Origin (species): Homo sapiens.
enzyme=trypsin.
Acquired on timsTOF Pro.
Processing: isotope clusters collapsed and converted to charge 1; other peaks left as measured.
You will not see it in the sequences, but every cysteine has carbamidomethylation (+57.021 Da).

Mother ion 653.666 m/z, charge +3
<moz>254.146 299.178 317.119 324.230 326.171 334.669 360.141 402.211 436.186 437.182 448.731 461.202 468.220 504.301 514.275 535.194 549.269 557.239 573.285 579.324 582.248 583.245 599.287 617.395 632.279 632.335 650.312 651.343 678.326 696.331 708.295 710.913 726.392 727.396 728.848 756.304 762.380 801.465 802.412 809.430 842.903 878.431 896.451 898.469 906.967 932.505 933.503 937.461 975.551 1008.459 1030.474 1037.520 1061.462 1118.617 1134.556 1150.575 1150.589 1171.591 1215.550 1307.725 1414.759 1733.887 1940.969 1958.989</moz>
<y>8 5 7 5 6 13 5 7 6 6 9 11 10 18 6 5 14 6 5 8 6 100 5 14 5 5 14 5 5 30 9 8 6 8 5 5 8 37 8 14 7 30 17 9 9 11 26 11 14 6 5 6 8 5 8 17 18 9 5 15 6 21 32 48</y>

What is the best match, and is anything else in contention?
{"PQGGQDILSMMGQLMKPK": "99%"}

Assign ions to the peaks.
583.245 b(6), 1958.989 parent, 801.465 y(7), 878.431 b(9)-H2O, 696.331 b(7), 1733.887 y(16), 896.451 b(9), 1150.575 y(10), 932.505 y(8), 468.220 b(5), 632.335 y(11) 2+, 678.326 b(7)-H2O, 1215.550 b(12)

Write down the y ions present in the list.
y7, y8, y10, y11 and y16.